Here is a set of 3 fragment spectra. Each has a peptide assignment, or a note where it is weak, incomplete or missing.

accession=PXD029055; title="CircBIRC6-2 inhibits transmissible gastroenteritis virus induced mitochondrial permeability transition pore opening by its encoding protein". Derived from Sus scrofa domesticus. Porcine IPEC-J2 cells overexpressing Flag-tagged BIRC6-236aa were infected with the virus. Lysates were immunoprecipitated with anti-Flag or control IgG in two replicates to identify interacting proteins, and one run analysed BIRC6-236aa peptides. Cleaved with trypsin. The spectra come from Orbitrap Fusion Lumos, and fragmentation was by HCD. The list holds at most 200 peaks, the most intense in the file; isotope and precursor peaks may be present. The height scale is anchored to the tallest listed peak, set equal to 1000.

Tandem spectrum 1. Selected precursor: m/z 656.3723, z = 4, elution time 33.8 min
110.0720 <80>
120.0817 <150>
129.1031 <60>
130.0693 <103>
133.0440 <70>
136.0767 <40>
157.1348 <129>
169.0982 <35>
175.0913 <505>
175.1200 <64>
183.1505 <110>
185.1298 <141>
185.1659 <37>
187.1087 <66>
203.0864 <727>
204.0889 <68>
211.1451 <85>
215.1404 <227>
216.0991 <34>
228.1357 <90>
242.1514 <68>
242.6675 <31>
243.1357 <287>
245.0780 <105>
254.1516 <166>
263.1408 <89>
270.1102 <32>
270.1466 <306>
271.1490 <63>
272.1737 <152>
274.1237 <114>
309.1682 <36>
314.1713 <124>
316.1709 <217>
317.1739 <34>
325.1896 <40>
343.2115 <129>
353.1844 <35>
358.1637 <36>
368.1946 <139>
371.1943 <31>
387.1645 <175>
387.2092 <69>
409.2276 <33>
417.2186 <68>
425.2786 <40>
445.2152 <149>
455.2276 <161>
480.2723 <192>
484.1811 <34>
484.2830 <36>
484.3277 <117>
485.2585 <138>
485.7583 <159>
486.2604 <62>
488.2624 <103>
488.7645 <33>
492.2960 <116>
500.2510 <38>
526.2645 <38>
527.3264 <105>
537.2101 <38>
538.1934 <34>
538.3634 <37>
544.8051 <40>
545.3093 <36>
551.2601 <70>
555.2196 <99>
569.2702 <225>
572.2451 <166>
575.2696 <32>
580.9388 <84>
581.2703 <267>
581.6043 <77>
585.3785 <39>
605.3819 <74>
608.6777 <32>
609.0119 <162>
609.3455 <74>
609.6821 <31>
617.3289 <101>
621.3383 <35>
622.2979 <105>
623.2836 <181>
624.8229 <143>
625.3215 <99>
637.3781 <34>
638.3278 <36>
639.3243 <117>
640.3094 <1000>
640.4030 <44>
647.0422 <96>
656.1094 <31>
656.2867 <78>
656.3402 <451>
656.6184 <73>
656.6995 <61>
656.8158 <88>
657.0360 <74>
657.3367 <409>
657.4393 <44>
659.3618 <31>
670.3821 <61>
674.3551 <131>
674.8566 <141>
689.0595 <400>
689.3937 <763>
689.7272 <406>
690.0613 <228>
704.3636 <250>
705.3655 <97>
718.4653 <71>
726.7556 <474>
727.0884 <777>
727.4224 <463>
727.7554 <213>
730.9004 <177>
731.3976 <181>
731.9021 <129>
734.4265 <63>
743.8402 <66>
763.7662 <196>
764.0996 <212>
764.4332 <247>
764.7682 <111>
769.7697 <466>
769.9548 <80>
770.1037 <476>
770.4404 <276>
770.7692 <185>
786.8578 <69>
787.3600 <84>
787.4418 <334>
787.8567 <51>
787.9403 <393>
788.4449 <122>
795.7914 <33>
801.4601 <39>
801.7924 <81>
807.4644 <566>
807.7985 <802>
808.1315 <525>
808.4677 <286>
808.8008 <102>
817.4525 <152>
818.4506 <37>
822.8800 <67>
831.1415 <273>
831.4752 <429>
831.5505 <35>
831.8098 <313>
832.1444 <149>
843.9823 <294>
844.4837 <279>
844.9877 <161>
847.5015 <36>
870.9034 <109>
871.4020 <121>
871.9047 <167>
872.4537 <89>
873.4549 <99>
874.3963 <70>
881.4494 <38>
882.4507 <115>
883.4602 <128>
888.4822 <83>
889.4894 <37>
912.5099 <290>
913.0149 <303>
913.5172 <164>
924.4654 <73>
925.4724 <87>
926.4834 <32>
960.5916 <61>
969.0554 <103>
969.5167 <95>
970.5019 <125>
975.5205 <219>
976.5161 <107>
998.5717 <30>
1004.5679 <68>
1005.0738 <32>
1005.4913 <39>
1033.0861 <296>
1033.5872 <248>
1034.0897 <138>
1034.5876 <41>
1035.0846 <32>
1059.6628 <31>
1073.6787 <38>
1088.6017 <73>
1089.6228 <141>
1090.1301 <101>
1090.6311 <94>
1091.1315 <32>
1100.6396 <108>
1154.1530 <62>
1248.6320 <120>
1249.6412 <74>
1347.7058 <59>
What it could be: {"MALEIGALHLILVC[Carbamidomethyl]LSALSHHAPR": "99%"}
Chemical formula: C117H196N34O30S2 | Bond coverage: 23 of 23 | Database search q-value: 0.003 | Observed mass: 2621.460 Da | Order not fixed by the main ion series: none
Fragment assignments: immonium H = 110.0720, immonium C(cam) = 133.0440, AL-CO internal = 157.1348, AP internal = 169.0982, a2+ = 175.0913, y1+ = 175.1200, AL internal = 185.1298, b2+ = 203.0864, b2+ isotope = 204.0889, LE-CO internal = 215.1404, IGA internal = 242.1514, LE internal = 243.1357, y2+ = 272.1737, C[Carbamidomethyl]L internal = 274.1237, y5++ = 309.1682, ALE internal = 314.1713, b3+ = 316.1709, b3+ isotope = 317.1739, y3+ = 343.2115, EIGA internal = 371.1943, y7++ = 409.2276, a4+ = 417.2186, b4+ = 445.2152, y4+ = 480.2723, y9++ = 488.2624, y9++ isotope = 488.7645, y10++ = 544.8051, y10++ isotope = 545.3093, y16+++ = 608.6777, y5+ = 617.3289, y11++ = 624.8229, y11++ isotope = 625.3215, y12++ = 674.3551, y12++ isotope = 674.8566, y19+++ = 689.0595, y19+++ isotope = 689.3937, y19+++ 2nd isotope = 689.7272, y19+++ 3rd isotope = 690.0613, y6+ = 704.3636, y6+ isotope = 705.3655, y20+++ = 726.7556, y20+++ isotope = 727.0884, y20+++ 2nd isotope = 727.4224, y20+++ 3rd isotope = 727.7554, y13++ = 730.9004, y13++ isotope = 731.3976, y13++ 2nd isotope = 731.9021, y21+++ = 769.7697, y21+++ isotope = 770.1037, y21+++ 2nd isotope = 770.4404, y21+++ 3rd isotope = 770.7692, y14++ = 787.4418, y14++ isotope = 787.9403, y14++ 2nd isotope = 788.4449, y22+++ = 807.4644, y22+++ isotope = 807.7985, y22+++ 2nd isotope = 808.1315, y22+++ 3rd isotope = 808.4677, y7+ = 817.4525, y7+ isotope = 818.4506, y23+++ = 831.1415, y23+++ isotope = 831.4752, y23+++ 2nd isotope = 831.8098, y23+++ 3rd isotope = 832.1444, y15++ = 843.9823, y15++ isotope = 844.4837, y15++ 2nd isotope = 844.9877, y8+ = 888.4822, y8+ isotope = 889.4894, y16++ = 912.5099, y16++ isotope = 913.0149, y16++ 2nd isotope = 913.5172, y17++ = 969.0554, y9+ = 975.5205, y9+ isotope = 976.5161, y18++ = 1004.5679, y18++ isotope = 1005.0738, y19++ = 1033.0861, y19++ isotope = 1033.5872, y19++ 2nd isotope = 1034.0897, y19++ 3rd isotope = 1034.5876, y10+ = 1088.6017, y20++ = 1089.6228, y20++ isotope = 1090.1301, y20++ 2nd isotope = 1090.6311, y20++ 3rd isotope = 1091.1315, y21++ = 1154.1530, y11+ = 1248.6320, y11+ isotope = 1249.6412, y12+ = 1347.7058

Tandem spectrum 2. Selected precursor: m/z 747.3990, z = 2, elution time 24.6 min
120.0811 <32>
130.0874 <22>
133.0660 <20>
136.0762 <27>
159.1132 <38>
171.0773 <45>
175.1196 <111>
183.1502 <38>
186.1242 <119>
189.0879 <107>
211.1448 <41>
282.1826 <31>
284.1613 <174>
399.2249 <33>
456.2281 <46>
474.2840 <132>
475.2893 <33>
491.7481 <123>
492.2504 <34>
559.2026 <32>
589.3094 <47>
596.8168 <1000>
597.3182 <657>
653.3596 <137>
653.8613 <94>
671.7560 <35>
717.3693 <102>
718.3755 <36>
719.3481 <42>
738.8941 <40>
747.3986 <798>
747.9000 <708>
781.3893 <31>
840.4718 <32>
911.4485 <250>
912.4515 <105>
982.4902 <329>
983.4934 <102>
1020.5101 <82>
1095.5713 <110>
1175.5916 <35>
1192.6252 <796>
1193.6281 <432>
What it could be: no peptide assigned
Observed mass: 1492.783 Da

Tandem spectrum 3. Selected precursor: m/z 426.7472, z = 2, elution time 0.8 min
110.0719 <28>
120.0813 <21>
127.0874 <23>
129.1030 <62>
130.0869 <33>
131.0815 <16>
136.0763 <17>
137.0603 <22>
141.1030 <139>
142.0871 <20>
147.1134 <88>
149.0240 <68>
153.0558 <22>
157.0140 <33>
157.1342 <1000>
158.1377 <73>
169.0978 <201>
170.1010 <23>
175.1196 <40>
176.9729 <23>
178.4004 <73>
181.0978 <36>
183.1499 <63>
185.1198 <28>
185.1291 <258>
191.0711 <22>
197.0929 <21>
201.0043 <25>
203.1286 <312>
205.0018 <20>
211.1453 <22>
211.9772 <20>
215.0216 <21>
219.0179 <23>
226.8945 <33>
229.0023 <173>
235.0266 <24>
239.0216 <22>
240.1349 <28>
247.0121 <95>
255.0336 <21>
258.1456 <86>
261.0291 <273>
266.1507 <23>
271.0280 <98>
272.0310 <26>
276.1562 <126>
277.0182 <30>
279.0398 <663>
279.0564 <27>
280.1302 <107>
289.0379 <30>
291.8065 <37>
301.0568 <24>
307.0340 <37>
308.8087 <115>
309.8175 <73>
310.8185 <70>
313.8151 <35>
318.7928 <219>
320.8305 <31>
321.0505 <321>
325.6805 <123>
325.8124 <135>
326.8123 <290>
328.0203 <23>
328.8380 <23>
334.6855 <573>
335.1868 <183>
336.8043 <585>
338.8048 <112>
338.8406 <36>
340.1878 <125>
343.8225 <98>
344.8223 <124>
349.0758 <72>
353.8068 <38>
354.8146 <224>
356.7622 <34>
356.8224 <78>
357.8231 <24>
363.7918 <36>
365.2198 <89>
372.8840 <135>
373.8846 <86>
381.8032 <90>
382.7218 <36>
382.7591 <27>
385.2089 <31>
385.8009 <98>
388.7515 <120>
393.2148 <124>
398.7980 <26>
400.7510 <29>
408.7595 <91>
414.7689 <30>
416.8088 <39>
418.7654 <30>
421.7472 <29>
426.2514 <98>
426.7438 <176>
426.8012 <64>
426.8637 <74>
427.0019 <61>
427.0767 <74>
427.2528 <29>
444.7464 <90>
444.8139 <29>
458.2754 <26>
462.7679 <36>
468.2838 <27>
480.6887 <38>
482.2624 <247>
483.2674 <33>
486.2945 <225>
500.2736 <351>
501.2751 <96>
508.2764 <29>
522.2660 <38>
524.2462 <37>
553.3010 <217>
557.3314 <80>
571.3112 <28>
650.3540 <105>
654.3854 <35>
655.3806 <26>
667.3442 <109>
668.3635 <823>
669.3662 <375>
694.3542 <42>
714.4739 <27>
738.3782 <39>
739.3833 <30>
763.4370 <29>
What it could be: unknown
Observed mass: 851.480 Da